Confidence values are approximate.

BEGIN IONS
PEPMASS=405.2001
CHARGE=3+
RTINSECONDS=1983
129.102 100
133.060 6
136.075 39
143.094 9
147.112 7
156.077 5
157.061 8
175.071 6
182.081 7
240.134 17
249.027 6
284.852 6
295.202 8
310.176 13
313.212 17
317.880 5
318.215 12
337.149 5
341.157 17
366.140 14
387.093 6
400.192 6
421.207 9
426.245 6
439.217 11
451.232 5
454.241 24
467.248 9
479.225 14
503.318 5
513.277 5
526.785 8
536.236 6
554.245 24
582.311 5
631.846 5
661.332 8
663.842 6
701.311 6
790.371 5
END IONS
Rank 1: NERLFDEKY, 99%
Mods: none; Elemental formula: C54H80N14O18; Calculated mass: 1212.5775 Da; Explained intensity: 26%; Bonds covered: 6 of 8; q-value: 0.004; Organism: Homo sapiens; Measured neutral mass: 1212.578 Da; Order taken from the database: N1-R3
Peak annotations: 136.075 is imm. Y; 182.081 is y1; 310.176 is y2; 400.192 is b3; 421.207 is y3-H2O; 439.217 is y3; 513.277 is b4; 536.236 is y4-H2O; 554.245 is y4; 701.311 is y5

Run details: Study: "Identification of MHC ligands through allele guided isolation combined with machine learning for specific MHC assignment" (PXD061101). The sample originates from Homo sapiens. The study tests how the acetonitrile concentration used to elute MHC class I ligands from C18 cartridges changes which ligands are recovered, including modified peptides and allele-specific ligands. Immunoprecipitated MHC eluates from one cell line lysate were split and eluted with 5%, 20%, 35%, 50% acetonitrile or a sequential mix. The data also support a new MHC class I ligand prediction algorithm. No protease was used to prepare these peptides. Instrument = Q Exactive; fragmentation = HCD.